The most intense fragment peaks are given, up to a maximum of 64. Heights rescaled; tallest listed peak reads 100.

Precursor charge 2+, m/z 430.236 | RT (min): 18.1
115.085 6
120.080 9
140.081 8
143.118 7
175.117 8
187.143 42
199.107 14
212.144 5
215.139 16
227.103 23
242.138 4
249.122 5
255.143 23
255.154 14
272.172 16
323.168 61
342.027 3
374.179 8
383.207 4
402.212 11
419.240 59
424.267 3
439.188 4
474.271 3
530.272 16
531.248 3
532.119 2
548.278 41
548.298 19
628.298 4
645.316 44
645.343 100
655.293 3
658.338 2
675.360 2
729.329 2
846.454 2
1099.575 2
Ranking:
#1 TLPEFPR - high
Mods: none
Molecular formula: C40H62N10O11
Theoretical neutral mass: 858.4600 Da
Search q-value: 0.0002
Observed mass: 858.457 Da
Order not fixed by the main ion series: T1-L2
Annotated peaks: {"645.343": "y5", "323.168": "y5++", "419.240": "y3", "187.143": "a2", "548.278": "y4", "227.103": "internal PE", "255.143": "y2-NH3", "215.139": "b2", "530.272": "y4-H2O", "272.172": "y2", "199.107": "internal PE-CO", "402.212": "y3-NH3", "120.080": "imm. F", "175.117": "y1", "628.298": "y5-NH3", "531.248": "y4-NH3"}

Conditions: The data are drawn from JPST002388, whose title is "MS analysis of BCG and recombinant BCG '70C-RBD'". Experimental condition: organism: Mycobacterium bovis BCG; medium: Sauton medium; extract: SDS-PAGE gel band, in-gel trypsin digest. Cleavage enzyme: trypsin. Measurements were performed with TripleTOF 5600 as the instrument.